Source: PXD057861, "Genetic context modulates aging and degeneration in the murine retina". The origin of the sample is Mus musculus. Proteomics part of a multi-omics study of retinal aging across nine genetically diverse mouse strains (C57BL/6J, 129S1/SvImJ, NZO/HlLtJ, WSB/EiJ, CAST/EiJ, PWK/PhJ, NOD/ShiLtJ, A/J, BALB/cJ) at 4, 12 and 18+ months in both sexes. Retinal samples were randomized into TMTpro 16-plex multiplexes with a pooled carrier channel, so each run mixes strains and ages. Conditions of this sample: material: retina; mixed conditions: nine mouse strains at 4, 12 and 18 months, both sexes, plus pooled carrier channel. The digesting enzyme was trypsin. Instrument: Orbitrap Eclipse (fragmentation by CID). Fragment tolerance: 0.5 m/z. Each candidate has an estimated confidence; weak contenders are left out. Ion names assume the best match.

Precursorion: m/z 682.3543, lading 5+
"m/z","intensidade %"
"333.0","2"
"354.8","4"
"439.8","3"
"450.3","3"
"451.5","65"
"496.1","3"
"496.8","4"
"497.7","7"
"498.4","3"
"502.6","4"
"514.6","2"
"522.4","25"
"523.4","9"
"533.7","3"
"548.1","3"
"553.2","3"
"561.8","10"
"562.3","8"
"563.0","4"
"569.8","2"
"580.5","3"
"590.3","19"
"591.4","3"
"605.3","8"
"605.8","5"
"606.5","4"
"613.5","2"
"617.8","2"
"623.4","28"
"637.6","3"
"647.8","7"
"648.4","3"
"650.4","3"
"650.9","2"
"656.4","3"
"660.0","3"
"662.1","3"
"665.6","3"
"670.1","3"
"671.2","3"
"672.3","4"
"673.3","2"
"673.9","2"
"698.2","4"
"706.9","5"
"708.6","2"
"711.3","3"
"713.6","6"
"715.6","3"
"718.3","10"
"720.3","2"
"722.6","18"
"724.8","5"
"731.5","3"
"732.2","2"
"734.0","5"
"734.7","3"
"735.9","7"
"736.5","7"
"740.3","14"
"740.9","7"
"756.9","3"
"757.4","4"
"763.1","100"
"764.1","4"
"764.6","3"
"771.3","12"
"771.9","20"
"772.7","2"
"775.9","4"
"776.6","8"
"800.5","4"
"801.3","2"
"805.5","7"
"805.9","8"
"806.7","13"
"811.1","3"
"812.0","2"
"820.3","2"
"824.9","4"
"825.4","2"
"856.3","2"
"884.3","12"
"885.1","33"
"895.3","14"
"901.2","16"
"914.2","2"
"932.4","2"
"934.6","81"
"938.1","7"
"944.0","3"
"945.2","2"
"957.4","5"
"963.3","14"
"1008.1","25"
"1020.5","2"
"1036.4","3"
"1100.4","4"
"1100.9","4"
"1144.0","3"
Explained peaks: [(451.5, "y1 +K[TMTpro]"), (522.4, "y2 +A"), (771.3, "y12++"), (806.7, "y19+++"), (885.1, "b13++"), (934.6, "b14++ +V"), (1008.1, "b15++ +F"), (523.4, "y2 13C")]
Assignment: [TMTpro]-SGPFGQIFRPDN[Deamidated]FVFGQSGAGNNWAK[TMTpro]
Conf.: strong
Next best: none
Monoisotopic mass: 3406.7344 Da; Error: +0.2 ppm; Intensity explained: 32%; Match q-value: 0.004